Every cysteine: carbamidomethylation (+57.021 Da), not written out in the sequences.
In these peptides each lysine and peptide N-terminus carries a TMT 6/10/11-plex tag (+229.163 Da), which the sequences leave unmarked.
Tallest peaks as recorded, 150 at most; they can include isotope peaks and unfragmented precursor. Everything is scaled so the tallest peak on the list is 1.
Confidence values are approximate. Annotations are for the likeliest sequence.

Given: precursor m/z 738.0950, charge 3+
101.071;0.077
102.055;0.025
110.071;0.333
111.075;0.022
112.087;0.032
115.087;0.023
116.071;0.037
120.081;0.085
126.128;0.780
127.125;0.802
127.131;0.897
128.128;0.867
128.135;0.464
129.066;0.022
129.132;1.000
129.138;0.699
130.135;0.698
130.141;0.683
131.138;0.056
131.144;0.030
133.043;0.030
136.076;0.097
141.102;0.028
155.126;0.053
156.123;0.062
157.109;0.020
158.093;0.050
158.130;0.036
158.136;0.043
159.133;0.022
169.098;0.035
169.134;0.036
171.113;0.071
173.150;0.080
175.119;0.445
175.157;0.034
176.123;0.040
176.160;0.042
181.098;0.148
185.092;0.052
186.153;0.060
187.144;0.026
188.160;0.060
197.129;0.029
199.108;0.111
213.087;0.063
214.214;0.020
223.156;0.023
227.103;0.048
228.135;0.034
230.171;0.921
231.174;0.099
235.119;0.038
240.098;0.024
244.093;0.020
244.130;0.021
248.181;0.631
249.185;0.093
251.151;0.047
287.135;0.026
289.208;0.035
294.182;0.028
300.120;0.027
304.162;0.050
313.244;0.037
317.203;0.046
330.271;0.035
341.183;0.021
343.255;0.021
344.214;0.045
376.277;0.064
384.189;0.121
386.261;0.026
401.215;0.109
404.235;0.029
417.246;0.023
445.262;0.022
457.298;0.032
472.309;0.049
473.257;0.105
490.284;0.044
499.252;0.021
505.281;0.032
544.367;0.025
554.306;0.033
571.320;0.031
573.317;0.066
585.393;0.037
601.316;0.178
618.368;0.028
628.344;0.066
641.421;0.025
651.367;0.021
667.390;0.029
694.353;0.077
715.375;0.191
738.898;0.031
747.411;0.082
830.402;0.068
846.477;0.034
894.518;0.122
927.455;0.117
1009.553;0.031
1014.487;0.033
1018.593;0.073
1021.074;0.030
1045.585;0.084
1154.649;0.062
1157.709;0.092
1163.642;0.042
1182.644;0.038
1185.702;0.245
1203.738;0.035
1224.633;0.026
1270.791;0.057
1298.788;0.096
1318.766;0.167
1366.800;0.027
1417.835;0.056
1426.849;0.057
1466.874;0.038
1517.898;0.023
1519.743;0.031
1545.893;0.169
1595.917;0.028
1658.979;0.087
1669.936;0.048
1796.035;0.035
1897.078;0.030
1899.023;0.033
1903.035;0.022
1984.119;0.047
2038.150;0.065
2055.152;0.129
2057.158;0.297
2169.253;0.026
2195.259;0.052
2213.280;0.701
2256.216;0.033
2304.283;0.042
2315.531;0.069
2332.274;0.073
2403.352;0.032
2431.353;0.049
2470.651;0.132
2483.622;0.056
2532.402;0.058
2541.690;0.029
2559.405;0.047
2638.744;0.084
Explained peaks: 175.119 y1; 304.162 y2; 417.246 y3; 554.306 y4; 667.390 y5; 894.518 y7; 1009.553 y8; 1366.800 y9; 317.203 b1; 404.235 b2; 505.281 b3; 618.368 b4; 747.411 b5; 846.477 b6; 1203.738 b7; 1318.766 b8; 1417.835 b9; 1545.893 b10; 1658.979 b11; 1796.035 b12; 2038.150 b14; 157.109 y1-H2O; 158.093 y1-NH3; 287.135 y2-NH3; 651.367 b8-NH3^2; 289.208 a1; 1517.898 a10; 101.071 imm(Q); 102.055 imm(E); 110.071 imm(H); 112.087 imm(R-NH3); 230.171 whole tag; 126.128 reporter ion; 127.125 reporter ion; 127.131 reporter ion; 128.128 reporter ion; 128.135 reporter ion; 129.132 reporter ion; 129.138 reporter ion; 130.135 reporter ion; 130.141 reporter ion; 131.138 reporter ion; 131.144 reporter ion; 111.075 imm(H) iso1; 176.123 y1 iso1; 231.174 whole tag iso1
Call: SSTLEVKDVQLHLER (confidence 0.99)
Mods: only the fixed ones
Elemental formula: C91[13C]8H168N24[15N]2O30
Precursor error: +0.1 ppm
Intensity explained: 59%
Bonds covered: 14 of 14
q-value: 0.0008
From protein: Transcription initiation factor TFIID subunit 12 (TAF12, Q16514)
Taxon: Homo sapiens
Measured neutral mass: 2211.263 Da
Residues the ladder does not order: none

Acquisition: The sample under study is from Homo sapiens. Sample conditions: strain: iPSC line with NKX2-1 GFP and SFTPC tdTomato reporters; material: iPSC-derived alveolar epithelial type 2 cells; genotype: doxycycline-inducible KRAS G12D in AAVS1; extract: whole proteome; tmt mix: doxycycline vs vehicle. Enzyme: trypsin. Instrument | Q Exactive HF-X. Charge deconvolution was applied to those fragments whose charge was readable.